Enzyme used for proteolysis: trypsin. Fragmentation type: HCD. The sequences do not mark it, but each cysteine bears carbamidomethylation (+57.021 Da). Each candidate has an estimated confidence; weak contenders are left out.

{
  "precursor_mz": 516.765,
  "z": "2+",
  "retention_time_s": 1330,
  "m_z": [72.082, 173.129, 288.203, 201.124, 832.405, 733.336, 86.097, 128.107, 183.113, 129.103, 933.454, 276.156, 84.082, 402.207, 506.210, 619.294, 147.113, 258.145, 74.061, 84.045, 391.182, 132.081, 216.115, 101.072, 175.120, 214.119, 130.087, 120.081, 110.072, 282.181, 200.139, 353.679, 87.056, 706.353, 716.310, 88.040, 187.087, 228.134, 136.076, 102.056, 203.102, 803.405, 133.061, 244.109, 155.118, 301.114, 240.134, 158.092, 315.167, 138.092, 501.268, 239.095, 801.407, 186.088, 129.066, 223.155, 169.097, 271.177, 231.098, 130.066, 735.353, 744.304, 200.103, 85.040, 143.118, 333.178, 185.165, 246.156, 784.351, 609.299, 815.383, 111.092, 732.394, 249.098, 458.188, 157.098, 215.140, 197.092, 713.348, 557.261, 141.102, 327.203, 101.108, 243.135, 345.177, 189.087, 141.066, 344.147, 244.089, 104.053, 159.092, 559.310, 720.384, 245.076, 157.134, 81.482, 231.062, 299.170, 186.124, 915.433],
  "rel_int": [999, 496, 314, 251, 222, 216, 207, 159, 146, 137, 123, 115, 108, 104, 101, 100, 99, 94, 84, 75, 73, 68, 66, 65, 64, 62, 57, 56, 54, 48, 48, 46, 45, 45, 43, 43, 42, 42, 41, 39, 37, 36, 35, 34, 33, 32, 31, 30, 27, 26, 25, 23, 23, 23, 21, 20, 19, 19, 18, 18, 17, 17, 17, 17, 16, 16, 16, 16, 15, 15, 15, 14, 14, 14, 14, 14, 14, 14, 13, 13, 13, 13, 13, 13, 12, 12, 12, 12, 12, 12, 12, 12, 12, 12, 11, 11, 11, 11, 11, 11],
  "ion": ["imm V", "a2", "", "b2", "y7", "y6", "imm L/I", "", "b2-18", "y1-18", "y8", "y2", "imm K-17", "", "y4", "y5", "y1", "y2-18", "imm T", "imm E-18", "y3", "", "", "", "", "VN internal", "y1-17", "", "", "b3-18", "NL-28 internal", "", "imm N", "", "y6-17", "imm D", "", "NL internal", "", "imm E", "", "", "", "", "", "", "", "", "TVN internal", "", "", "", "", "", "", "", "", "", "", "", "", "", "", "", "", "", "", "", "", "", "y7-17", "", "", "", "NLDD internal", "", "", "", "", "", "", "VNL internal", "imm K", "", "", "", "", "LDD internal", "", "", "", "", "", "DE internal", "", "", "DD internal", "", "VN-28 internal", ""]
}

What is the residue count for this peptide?
Residues: 9.

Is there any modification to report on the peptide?
No, none to report.

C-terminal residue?
K (lysine).

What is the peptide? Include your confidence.
VTVNLDDEK, probability 99%

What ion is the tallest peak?
At m/z 72.082 the ion is imm V, which denotes the immonium ion of valine.

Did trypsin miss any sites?
Missed cleavages: none.

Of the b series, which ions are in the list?
b2.

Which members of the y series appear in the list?
y1, y2, y3, y4, y5, y6, y7 and y8.